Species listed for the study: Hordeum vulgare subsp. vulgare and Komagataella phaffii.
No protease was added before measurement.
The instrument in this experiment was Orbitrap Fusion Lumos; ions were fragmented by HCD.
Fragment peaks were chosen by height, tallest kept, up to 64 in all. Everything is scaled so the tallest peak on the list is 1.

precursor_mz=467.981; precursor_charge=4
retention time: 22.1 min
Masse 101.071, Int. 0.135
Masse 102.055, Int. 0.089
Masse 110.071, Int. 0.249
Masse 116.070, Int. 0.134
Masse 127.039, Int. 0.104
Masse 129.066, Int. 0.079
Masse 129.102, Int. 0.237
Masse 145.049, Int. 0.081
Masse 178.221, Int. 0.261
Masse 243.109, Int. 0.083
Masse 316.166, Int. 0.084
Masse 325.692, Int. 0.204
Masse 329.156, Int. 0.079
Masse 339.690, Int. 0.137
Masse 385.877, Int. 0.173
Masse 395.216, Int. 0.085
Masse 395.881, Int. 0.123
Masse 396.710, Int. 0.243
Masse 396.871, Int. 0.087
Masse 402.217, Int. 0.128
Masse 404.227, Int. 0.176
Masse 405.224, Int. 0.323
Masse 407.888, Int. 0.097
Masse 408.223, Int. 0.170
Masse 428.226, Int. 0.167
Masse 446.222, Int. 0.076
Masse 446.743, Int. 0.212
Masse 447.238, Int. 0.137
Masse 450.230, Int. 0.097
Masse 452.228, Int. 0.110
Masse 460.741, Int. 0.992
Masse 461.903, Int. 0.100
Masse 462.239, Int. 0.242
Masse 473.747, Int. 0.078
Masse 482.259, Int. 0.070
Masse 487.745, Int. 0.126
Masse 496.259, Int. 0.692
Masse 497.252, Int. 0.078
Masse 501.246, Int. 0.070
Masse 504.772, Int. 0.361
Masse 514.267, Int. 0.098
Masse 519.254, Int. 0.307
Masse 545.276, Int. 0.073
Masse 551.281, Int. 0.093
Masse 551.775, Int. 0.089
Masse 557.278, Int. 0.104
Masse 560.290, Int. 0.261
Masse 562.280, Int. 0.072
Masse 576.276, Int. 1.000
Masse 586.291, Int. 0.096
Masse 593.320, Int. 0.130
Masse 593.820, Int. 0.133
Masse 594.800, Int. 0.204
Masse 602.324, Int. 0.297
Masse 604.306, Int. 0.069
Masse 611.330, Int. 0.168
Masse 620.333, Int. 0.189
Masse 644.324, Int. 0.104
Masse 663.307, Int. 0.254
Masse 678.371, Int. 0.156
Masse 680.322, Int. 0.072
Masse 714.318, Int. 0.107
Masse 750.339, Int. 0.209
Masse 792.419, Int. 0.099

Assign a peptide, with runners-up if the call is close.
{"GVRDLHNQAQSSGDRQT": "near certain, 99%"}

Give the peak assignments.
y3: 404.227
y4: 519.254
y5: 576.276
y6: 663.307
y7: 750.339
b4: 428.226
b6: 678.371
b6^2: 339.690
b7: 792.419
b7^2: 396.710
b8^2: 460.741
b9^2: 496.259
b10^2: 560.290
y1-H2O: 102.055
y4-H2O: 501.246
b8-NH3^2: 452.228
b9-NH3^2: 487.745
b10-H2O^2: 551.281
b10-NH3^2: 551.775
b11-H2O^2: 594.800
a2: 129.102
internal NQ: 243.109
internal GDR: 329.156
imm Q: 101.071
imm H: 110.071

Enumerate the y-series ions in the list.
y3, y4, y5, y6 and y7.

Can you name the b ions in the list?
b4, b6, b7, b8, b9 and b10.

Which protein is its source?
Non-specific lipid-transfer protein (LOC123398807, A0A8I6Y7R8, Hordeum vulgare), residues 56 to 72; it is shared, with other genes numbering 1.